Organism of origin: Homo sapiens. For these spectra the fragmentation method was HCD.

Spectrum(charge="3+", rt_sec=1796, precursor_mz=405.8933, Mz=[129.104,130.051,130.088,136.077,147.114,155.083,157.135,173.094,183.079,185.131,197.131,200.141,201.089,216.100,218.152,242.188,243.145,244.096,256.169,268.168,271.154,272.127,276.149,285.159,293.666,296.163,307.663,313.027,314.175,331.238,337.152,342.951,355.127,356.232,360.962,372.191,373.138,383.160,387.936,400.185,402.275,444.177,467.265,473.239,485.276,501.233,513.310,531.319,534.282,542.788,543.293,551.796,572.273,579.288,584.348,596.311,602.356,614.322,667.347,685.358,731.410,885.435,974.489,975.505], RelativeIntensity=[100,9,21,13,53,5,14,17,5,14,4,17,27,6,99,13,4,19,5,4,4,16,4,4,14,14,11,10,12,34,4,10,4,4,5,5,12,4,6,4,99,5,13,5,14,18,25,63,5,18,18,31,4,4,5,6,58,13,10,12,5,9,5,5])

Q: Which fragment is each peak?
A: 147.114 y1 | 218.152 y2 | 331.238 y3 | 402.275 y4 | 531.319 y5 | 602.356 y6 | 974.489 y9 | 551.796 y10²⁺ | 242.188 b2 | 356.232 b3 | 485.276 b4 | 243.145 b4²⁺ | 614.322 b5 | 307.663 b5²⁺ | 685.358 b6 | 885.435 b8 | 129.104 y1-H2O | 130.088 y1-NH3 | 200.141 y2-H2O | 513.310 y5-H2O | 584.348 y6-H2O | 542.788 y10-H2O²⁺ | 467.265 b4-H2O | 596.311 b5-H2O | 667.347 b6-H2O | 157.135 int(AL-CO) | 173.094 int(EA-CO) | 183.079 int(EA-H2O) | 185.131 int(AL) | 201.089 int(EA) | 216.100 int(NE-CO) | 244.096 int(NE) | 256.169 int(ALA) | 272.127 int(AEA) | 296.163 int(EAL-H2O) | 314.175 int(EAL) | 355.127 int(NEE-H2O) | 372.191 int(KNE) | 373.138 int(NEE) | 444.177 int(NEEA) | 501.233 int(KNEE) | 543.293 y10-H2O²⁺+i

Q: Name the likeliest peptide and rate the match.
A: IKNEEAEALAK 99%

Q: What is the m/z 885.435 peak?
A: m/z 885.435 is b8: the first 8 residues (IKNEEAEA), charge 1+.

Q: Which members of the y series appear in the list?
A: y1, y2, y3, y4, y5, y6, y9 and y10.

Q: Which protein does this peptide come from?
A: Ras-related protein Rab-23 (RAB23, Q9ULC3), residues 131 to 141.